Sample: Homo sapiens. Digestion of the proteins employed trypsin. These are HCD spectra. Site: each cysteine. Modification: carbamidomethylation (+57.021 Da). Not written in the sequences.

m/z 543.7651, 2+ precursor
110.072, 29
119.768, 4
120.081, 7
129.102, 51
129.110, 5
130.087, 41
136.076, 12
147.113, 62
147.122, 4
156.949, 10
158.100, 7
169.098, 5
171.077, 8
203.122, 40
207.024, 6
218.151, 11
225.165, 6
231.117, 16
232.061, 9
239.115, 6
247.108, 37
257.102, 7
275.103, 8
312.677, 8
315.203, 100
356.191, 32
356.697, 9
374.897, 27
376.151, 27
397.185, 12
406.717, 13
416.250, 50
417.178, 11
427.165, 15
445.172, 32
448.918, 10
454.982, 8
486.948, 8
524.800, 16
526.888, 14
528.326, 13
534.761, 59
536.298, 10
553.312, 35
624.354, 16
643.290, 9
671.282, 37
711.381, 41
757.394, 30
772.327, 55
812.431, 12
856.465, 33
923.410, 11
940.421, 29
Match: [-17.0265]-QYTSAHTPAK - near certain, 99%
Modified residues: cyclisation to pyroglutamate on the N-terminus
Monoisotopic mass: 1085.5142 Da
Mass error: +1.4 ppm
Matched intensity: 70%
Bond coverage: 8 of 9
Organism: Homo sapiens
Neutral mass: 1085.516 Da
Peaks accounted for:
110.072, 29 [Imm-H]
119.768, 4 [none]
120.081, 7 [none]
129.102, 51 [y1-H2O]
129.110, 5 [none]
130.087, 41 [y1-NH3]
136.076, 12 [Imm-Y]
147.113, 62 [y1]
147.122, 4 [none]
156.949, 10 [none]
158.100, 7 [none]
169.098, 5 [int PA]
171.077, 8 [none]
203.122, 40 [none]
207.024, 6 [none]
218.151, 11 [y2]
225.165, 6 [none]
231.117, 16 [none]
232.061, 9 [none]
239.115, 6 [int HT]
247.108, 37 [a2]
257.102, 7 [none]
275.103, 8 [b2]
312.677, 8 [y6^2]
315.203, 100 [y3]
356.191, 32 [y7^2]
356.697, 9 [none]
374.897, 27 [none]
376.151, 27 [b3]
397.185, 12 [int TSAH]
406.717, 13 [y8^2]
416.250, 50 [y4]
417.178, 11 [none]
427.165, 15 [none]
445.172, 32 [b4-H2O]
448.918, 10 [none]
454.982, 8 [none]
486.948, 8 [none]
524.800, 16 [none]
526.888, 14 [none]
528.326, 13 [none]
534.761, 59 [prec-H2O^2]
536.298, 10 [none]
553.312, 35 [y5]
624.354, 16 [y6]
643.290, 9 [none]
671.282, 37 [b6]
711.381, 41 [y7]
757.394, 30 [none]
772.327, 55 [b7]
812.431, 12 [y8]
856.465, 33 [none]
923.410, 11 [none]
940.421, 29 [b9]